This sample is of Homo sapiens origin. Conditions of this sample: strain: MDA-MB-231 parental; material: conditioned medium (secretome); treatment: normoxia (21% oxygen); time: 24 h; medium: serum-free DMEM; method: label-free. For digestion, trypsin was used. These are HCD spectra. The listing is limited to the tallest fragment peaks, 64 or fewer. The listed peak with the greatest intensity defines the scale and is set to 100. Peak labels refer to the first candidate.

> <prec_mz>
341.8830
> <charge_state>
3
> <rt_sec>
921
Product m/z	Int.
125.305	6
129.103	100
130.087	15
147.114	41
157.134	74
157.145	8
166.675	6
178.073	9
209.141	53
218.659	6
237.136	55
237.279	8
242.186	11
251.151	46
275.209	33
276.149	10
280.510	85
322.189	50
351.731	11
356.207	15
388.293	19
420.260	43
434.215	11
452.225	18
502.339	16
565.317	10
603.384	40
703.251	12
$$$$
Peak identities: y1 (147.11) | y2 (275.21) | y3 (388.29) | y4 (502.34) | y5 (603.38) | y6^2 (351.73) | y7^2 (420.26) | y7^3 (280.51) | b3 (322.19) | y1-H2O (129.10) | y1-NH3 (130.09) | a2 (157.13) | int(HV-CO) (209.14) | int(HV) (237.14) | int(IK) (242.19) | int(LH) (251.15) | int(HVTN) (452.23)
Sequence: ALHVTNIKK
Probability correct: 99%
Mods: none
Intensity explained: 88%
Bond coverage: 7 of 8
Observed mass: 1022.627 Da
Residues the ladder does not order: A1-L2